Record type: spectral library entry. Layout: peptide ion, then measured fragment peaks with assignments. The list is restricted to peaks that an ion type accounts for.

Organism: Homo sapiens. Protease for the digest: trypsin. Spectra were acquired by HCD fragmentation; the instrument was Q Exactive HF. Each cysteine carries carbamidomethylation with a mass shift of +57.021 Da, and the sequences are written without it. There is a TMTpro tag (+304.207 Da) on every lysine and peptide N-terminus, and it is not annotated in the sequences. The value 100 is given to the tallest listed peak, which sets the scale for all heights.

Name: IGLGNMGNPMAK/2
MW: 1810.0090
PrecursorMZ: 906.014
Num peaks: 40
229.101 2 int(PM)
300.138 2 int(PMA)
303.112 2 int(GNM)
305.215 42 intact tag
390.304 35 a1
418.299 71 b1
451.321 60 y1
475.321 31 b2
522.358 41 y2
560.410 12 a3
588.405 26 b3
645.427 12 b4
653.400 7 y3
731.472 5 a5
750.452 100 y4
759.470 29 b5
847.467 3 y5-NH3
862.516 7 a6
864.496 12 y5
890.512 17 b6
897.009 3 precursor-H2O²⁺
897.501 12 precursor-NH3²⁺
921.516 19 y6
947.532 13 b7
1033.581 9 a8
1043.565 2 b8-H2O
1044.548 5 b8-NH3
1052.557 9 y7
1061.576 54 b8
1158.629 3 b9
1166.604 4 y8
1206.587 3 y9-NH3
1223.625 13 y9
1261.674 3 a10
1272.635 3 b10-NH3
1289.669 9 b10
1336.708 3 y10
1360.707 7 b11
1376.706 3 y11-NH3
1393.729 15 y11
Reliability: 0.99

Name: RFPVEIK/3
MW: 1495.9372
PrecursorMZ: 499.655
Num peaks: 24
102.055 6 Imm-E
120.081 20 Imm-F
231.162 32 b1²⁺
305.215 17 intact tag
326.171 15 int(PVE)
344.708 6 b3-NH3²⁺
451.320 78 y1
461.316 15 b1
467.278 36 b5²⁺
523.820 10 b6²⁺
564.405 40 y2
580.390 7 a2
591.358 100 b2-NH3
675.438 10 y3-H2O
693.447 35 y3
787.480 18 b4-NH3
792.517 7 y4
889.571 24 y5
905.559 13 a5
916.522 18 b5-NH3
933.550 39 b5
1018.634 6 y6-H2O
1036.633 10 y6
1046.631 9 b6
Reliability: 0.99

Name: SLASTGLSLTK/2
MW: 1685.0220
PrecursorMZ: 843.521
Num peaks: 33
305.215 46 intact tag
364.252 6 a1
392.247 53 b1
451.321 100 y1
477.336 11 a2
487.321 5 b2-H2O
505.332 38 b2
548.374 12 a3
552.369 53 y2
576.369 46 b3
645.391 5 b4-H2O
663.400 24 b4
665.452 24 y3
736.453 4 a5
746.440 8 b5-H2O
752.487 34 y4
764.449 15 b5
803.462 6 b6-H2O
821.469 23 b6
834.512 10 precursor-H2O²⁺
865.570 11 y5
906.559 11 a7
922.597 23 y6
934.554 29 b7
1003.577 8 b8-H2O
1021.586 26 b8
1023.640 18 y7
1110.673 23 y8
1116.661 13 b9-H2O
1134.671 8 b9
1181.705 16 y9
1235.718 16 b10
1294.790 9 y10
Reliability: 0.99

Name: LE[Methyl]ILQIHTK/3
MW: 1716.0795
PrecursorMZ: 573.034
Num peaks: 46
101.072 21 Imm-Q
110.072 88 Imm-H
211.119 1 int(HT-CO)
214.155 2 int(LQ-CO)
223.156 3 int(IH-CO)
227.176 2 int(IL)
229.154 2 int(E[Methyl]I-CO)
239.114 11 int(HT)
242.150 9 int(LQ)
251.151 8 int(IH)
257.150 4 int(E[Methyl]I)
305.215 13 intact tag
336.212 20 y3-H2O²⁺
345.217 15 y3²⁺
352.198 2 int(IHT)
355.235 2 int(ILQ)
379.209 1 int(QIH)
390.304 7 a1
392.754 4 y4-H2O²⁺
418.299 33 b1
451.321 46 y1
456.784 2 y5-H2O²⁺
498.293 2 int(E[Methyl]ILQ)
533.363 3 a2
534.358 5 y2-H2O
552.369 78 y2
561.358 80 b2
567.029 2 precursor-H2O³⁺
633.892 2 b8²⁺
646.448 10 a3
671.417 15 y3-H2O
674.442 100 b3
689.428 45 y3
759.532 5 a4
784.501 3 y4-H2O
787.527 49 b4
802.511 12 y4
887.590 7 a5
912.558 2 y5-H2O
913.546 5 y5-NH3
915.586 47 b5
930.571 3 y5
1000.674 2 a6
1028.669 12 b6
1043.657 4 y6
1156.735 1 y7
Reliability: 0.90